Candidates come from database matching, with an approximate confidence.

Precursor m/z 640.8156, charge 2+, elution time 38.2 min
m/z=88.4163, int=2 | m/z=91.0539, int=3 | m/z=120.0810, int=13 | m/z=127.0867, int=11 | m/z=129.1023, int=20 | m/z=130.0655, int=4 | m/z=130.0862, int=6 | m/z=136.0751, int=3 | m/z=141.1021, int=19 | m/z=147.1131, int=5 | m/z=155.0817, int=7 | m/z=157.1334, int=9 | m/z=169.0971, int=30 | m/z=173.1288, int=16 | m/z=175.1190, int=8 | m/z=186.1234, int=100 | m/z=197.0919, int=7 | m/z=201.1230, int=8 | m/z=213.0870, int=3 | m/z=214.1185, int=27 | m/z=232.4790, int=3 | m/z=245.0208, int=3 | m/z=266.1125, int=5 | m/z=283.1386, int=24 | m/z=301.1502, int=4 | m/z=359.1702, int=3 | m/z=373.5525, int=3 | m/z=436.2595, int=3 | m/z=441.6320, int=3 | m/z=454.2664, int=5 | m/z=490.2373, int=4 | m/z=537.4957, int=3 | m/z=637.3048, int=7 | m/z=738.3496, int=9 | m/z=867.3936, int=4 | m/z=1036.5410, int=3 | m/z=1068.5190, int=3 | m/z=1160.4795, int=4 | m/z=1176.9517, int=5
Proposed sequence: NVSIETFNNRS
Certainty: confident
Other candidates: none close
Elemental formula: C53H85N17O20
Error: +0.8 ppm
Backbone bonds with an ion: 6 of 10
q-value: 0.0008
From protein: Isopentenyl-diphosphate delta-isomerase (fni, A0A0B6AL84)
Protein positions: 340-350
Species: Priestia megaterium
Neutral mass: 1279.617 Da
Order not fixed by the main ion series: N1-V2, N8-S11
Assigned peaks: 186.1234 a2, 214.1185 b2, 283.1386 b3-H2O, 173.1288 int. SI-CO, 120.0810 imm F, 738.3496 y6, 201.1230 int. SI, 197.0919 b2-NH3, 637.3048 y5, 867.3936 y7, 490.2373 y4, 301.1502 b3, 359.1702 y3-NH3

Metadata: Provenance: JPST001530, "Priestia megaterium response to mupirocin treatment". This sample is of Priestia megaterium NBRC 15308 = ATCC 14581 origin. Protein cleavage by trypsin. Instrument: Q Exactive.